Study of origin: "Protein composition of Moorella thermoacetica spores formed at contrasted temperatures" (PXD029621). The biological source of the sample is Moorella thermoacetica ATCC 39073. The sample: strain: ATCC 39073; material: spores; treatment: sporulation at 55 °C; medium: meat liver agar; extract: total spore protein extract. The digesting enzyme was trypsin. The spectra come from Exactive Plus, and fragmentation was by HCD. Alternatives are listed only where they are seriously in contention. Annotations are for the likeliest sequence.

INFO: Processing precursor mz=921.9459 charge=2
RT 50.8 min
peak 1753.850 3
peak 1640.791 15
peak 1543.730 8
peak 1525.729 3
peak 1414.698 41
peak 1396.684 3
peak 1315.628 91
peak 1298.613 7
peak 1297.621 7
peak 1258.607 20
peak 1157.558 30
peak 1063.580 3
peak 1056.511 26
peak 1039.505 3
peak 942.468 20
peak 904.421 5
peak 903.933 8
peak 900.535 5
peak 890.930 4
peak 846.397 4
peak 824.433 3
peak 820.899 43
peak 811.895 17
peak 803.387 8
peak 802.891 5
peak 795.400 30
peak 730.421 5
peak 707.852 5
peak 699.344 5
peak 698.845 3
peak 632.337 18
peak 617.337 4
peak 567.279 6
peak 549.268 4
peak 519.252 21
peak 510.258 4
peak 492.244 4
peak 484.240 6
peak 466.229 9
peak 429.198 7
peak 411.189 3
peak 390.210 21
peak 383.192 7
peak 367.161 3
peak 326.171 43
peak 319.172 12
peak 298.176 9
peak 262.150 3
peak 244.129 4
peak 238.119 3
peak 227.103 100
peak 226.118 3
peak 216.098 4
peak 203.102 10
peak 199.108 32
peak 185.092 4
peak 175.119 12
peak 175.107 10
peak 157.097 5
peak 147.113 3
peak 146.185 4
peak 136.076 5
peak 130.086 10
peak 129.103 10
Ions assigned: 227.103 PE internal | 1315.628 y12 | 820.899 y15 2+ | 326.171 PEV internal | 1414.698 y13 | 199.108 TP internal | 1157.558 y10 | 795.400 y7 | 1056.511 y9 | 519.252 y5 | 390.210 y4 | 942.468 y8 | 1258.607 y11 | 632.337 y6 | 811.895 y15-H2O 2+ | 1640.791 y15 | 175.119 y1 | 319.172 y3 | 175.107 a2 | 203.102 b2 | 129.103 VG-CO internal | 1543.730 y14 | 429.198 b4 | 383.192 PEVG internal | 1298.613 y12-NH3 | 1297.621 y12-H2O | 484.240 PEVGT internal | 567.279 b6-H2O | 157.097 VG internal | 136.076 imm Y | 707.852 y13 2+ | 699.344 y13-NH3 2+ | 510.258 b5-H2O | 185.092 b2-H2O | 216.098 TN internal | 411.189 b4-H2O | 262.150 y2 | 1396.684 y13-H2O | 698.845 y13-H2O 2+ | 1525.729 y14-H2O
First choice: TTPEVGTTNFYIEAGSR - 99%
Chemical formula: C80H123N21O29
Explained intensity: 86%
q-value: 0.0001
Measured neutral mass: 1841.877 Da
Order not shown by the fragments: none